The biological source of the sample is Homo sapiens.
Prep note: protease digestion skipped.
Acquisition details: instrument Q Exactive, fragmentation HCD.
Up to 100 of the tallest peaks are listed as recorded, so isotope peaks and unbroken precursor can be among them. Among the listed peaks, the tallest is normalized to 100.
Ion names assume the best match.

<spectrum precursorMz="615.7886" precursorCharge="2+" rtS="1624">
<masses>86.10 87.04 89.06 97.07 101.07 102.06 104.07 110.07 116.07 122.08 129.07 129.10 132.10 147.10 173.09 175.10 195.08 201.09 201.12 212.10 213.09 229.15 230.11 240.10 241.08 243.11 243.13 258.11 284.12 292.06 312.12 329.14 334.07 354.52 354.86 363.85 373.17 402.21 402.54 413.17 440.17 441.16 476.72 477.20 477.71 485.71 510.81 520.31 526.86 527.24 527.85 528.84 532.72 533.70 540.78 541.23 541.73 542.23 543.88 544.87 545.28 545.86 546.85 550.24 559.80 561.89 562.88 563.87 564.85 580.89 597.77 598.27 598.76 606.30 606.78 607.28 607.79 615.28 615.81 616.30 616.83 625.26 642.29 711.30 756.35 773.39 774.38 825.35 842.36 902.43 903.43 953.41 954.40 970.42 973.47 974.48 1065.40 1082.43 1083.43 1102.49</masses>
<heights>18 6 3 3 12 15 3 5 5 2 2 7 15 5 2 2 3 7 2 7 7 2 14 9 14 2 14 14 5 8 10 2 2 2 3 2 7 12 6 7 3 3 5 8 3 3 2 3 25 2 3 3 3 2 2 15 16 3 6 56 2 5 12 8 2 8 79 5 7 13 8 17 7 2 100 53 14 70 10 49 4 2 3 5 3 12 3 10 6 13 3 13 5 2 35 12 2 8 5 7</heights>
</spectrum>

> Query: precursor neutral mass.
The m/z less the proton mass (1.00728), all multiplied by 2, is 1229.563 Da.

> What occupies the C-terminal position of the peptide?
Leucine or isoleucine (L/I)

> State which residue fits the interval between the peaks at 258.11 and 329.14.
With a residue mass of 71.04, alanine (A) matches the gap of 71.03.

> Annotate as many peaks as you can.
132.10 y1 +L; 773.39 y6; 902.43 y7 +E; 973.47 y8 +A; 1102.49 y9 +E; 258.11 b2 +QE; 329.14 b3 +A; 842.36 b7; 970.42 b8 +Q; 485.71 b8^2+; 550.24 b9^2+ +E; 243.13 y2-H2O; 756.35 y6-NH3; 240.10 b2-H2O; 241.08 b2-NH3; 312.12 b3-NH3; 440.17 b4-H2O; 441.16 b4-NH3; 711.30 b6-NH3; 825.35 b7-NH3; 413.17 b7-NH3^2+; 953.41 b8-NH3; 476.72 b8-H2O^2+; 477.20 b8-NH3^2+; 1082.43 b9-NH3; 541.23 b9-H2O^2+; 541.73 b9-NH3^2+; 101.07 a1; 230.11 a2; 606.78 parent-H2O^2+; 173.09 EA-CO internal; 201.09 EA internal; 243.11 NQ internal; 86.10 immonium L/I; 102.06 immonium E; 477.71 b8-NH3^2+ M+1; 607.28 parent-H2O^2+ M+1; 607.79 parent-H2O^2+ M+2; 903.43 y7 M+1; 974.48 y8 M+1; 1083.43 b9-NH3 M+1

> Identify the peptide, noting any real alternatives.
QEAENRNQEL (99%)

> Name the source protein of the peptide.
TATA element modulatory factor (TMF1, P82094), residues 751 to 760.

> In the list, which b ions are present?
b2, b3, b7, b8 and b9.

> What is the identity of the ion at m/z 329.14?
The ion b3 accounts for m/z 329.14: the first 3 residues (QEA), charge 1+.